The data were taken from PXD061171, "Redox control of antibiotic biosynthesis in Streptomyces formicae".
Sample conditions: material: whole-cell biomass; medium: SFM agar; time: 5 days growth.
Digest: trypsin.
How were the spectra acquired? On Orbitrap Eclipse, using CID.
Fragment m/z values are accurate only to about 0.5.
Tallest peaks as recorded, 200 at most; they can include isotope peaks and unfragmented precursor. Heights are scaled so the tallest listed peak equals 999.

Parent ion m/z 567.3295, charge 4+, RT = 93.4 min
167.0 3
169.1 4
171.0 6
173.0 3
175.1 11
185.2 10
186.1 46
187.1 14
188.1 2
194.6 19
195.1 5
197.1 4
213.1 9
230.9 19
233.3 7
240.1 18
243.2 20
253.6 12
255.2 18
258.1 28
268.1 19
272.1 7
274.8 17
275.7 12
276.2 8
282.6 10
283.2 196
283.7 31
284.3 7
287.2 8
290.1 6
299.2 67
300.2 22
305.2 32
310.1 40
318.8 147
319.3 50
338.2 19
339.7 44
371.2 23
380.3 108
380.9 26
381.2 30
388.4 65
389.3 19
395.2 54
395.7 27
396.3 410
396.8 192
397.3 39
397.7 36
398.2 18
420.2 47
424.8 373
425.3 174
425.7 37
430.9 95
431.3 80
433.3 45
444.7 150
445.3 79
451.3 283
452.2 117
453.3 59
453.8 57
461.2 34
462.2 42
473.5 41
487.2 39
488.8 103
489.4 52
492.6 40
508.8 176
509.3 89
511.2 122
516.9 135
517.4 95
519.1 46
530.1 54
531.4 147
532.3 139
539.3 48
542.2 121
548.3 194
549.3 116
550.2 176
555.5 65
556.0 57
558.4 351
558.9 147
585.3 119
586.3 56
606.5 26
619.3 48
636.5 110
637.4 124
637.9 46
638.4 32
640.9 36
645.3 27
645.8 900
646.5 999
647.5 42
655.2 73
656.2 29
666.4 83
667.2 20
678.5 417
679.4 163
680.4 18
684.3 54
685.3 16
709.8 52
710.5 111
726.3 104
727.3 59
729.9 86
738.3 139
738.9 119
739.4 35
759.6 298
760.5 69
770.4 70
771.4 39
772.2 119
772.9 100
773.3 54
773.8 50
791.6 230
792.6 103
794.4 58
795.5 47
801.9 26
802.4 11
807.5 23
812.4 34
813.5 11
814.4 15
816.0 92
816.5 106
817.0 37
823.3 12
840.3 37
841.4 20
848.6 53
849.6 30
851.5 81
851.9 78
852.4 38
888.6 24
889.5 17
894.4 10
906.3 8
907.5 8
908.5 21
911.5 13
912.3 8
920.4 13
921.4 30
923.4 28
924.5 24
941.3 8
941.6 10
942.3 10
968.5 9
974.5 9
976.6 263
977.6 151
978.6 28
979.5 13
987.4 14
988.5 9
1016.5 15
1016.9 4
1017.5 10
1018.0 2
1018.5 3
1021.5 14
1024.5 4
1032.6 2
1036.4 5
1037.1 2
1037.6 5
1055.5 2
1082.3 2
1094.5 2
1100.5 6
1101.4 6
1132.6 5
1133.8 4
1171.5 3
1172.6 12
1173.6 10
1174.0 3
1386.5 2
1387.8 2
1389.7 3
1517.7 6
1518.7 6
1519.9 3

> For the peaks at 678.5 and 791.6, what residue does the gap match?
Gap of 113.1 observed, consistent with residue mass 113.1 for leucine or isoleucine (L/I).

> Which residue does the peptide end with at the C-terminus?
Lysine (K).

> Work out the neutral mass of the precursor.
2265.289 Da, the result of (m/z minus 1.00728) times 4.

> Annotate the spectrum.
451.3 y(1) | 283.2 y(2) 2+ | 636.5 y(3) | 318.8 y(3) 2+ | 645.8 y(9) 2+ | 738.3 y(11) 2+ | 531.4 b(2) | 678.5 b(3) | 791.6 b(4) | 396.3 b(4) 2+ | 848.6 b(5) | 424.8 b(5) 2+ | 976.6 b(6) | 488.8 b(6) 2+ | 759.6 b(11) 2+ | 816.0 b(12) 2+ | 851.5 b(13) 2+ | 908.5 b(14) 2+ | 619.3 y(3)-NH3 | 452.2 y(1) 13C | 679.4 b(3) 13C | 792.6 b(4) 13C | 849.6 b(5) 13C | 977.6 b(6) 13C

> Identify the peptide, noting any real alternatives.
(tmtpro)-IIFLGQPVDDDIANK(tmtpro), near certain, 99%

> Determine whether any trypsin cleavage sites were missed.
Missed sites: 0.

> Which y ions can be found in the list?
y1, y2, y3, y9 and y11.

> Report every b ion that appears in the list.
b2, b3, b4, b5, b6, b11, b12, b13 and b14.

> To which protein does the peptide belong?
ATP-dependent Clp protease proteolytic subunit (clpP, A0A291Q7J5), residues 31 to 45.